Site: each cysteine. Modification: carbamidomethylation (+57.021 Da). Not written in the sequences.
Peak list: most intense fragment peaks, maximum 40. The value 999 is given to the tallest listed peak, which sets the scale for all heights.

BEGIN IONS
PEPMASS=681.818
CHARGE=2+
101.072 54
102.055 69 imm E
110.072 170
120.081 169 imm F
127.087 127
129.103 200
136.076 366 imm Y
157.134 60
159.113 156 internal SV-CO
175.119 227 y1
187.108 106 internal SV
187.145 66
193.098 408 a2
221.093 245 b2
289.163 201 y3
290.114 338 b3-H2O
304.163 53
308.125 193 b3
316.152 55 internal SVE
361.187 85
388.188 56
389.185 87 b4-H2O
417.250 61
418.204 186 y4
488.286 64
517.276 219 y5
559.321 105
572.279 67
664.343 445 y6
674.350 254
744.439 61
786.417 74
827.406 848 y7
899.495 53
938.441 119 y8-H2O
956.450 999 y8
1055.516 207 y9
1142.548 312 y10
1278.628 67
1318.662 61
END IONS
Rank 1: GYSVEYFVEGGR
Match confidence: firm, 99%
Other contenders: none close
Mods: none; Calculated mass: 1361.6252 Da; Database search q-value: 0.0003; Neutral mass: 1361.621 Da; Residues whose order the peaks leave open: G1-Y2

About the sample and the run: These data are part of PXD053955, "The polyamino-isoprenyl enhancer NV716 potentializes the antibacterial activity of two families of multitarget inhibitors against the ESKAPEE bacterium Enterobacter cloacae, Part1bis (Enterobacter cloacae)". Organism: Enterobacter cloacae. The proteins were cleaved with trypsin. Instrument: Q Exactive Plus. Where isotope peaks gave a fragment's charge, it was converted to its singly charged m/z.